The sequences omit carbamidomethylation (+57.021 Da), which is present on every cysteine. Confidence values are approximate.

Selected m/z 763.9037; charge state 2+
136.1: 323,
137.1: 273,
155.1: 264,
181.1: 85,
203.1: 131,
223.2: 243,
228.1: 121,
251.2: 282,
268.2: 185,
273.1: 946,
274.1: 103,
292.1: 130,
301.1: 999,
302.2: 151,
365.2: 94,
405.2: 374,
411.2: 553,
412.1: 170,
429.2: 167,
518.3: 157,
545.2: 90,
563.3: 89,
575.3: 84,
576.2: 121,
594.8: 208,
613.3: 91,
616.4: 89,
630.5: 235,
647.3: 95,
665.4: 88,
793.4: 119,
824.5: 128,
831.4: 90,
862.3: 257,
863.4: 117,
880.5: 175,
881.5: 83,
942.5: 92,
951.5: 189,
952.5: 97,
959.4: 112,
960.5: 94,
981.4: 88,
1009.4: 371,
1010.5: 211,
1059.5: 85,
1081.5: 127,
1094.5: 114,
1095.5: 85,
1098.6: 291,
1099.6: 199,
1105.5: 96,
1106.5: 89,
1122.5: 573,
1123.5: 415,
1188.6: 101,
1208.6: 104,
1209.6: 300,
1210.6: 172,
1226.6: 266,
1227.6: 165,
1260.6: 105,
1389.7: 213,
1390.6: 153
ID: HYQFASGAFLHIK[Label:13C(6)15N(2)]
Certainty: high, 99%
Mods: a heavy SILAC label on K13 | Formula: C67[13C]6H103N17[15N]2O17 | Calculated mass: 1525.7921 Da | Share of listed intensity explained: 74% | Protein's organism: Homo sapiens | Neutral mass: 1525.793 Da
Fragment ions: y1 +K[Label:13C(6)15N(2)] 155.1; y2 +I 268.2; y3 +H 405.2; y4 +L 518.3; y5 +F 665.4; y7 +GA 793.4; y8 +S 880.5; y9 +A 951.5; y10 +F 1098.6; y11 +Q 1226.6; y12 +Y 1389.7; b2 +HY 301.1; b3 +Q 429.2; b4 +F 576.2; b5 +A 647.3; b8 +SGA 862.3; b9 +F 1009.4; b10 +L 1122.5; y2-NH3 251.2; y10-NH3 1081.5; y11-H2O 1208.6; y11-NH3 1209.6; b3-H2O 411.2; b10-NH3 1105.5; a2 273.1; a9 981.4; a10 1094.5; immonium Y 136.1; b8 isotope 863.4; y8 isotope 881.5; y9 isotope 952.5; b9 isotope 1010.5; y10 isotope 1099.6; b10 isotope 1123.5; y11-NH3 isotope 1210.6; y11 isotope 1227.6; y12 isotope 1390.6

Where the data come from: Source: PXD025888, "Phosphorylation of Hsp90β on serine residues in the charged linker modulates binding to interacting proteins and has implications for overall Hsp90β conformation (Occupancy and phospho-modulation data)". The origin of the sample is Homo sapiens. MS instrument: Orbitrap Fusion. Low-resolution MS/MS; allow 0.5 m/z on fragment masses.